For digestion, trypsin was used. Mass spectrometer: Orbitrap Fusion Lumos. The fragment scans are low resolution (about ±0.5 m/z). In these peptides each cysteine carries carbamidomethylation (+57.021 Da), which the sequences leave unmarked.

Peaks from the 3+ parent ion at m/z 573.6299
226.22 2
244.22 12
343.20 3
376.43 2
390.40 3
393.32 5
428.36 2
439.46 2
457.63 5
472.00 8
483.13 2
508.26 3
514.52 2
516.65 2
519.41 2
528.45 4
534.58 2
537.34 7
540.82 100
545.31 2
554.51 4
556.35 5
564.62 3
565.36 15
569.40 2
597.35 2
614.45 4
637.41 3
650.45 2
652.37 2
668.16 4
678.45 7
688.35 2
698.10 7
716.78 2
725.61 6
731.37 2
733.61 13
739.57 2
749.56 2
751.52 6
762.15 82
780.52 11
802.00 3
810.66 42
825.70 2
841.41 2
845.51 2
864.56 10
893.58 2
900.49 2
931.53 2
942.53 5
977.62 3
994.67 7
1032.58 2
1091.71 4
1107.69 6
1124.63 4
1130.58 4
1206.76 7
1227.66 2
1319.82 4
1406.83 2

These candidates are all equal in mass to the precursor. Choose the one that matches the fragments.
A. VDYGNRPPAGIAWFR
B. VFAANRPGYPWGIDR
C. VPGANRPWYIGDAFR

Option C: VPGANRPWYIGDAFR.

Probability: 99%
Ions assigned:
y3: 393.32
y4: 508.26
y5: 565.36
y6: 678.45
y7: 841.41
y8++: 514.52
y9: 1124.63
y11++: 698.10
y12++: 733.61
y13++: 762.15
y14++: 810.66
y14+++: 540.82
a3: 226.22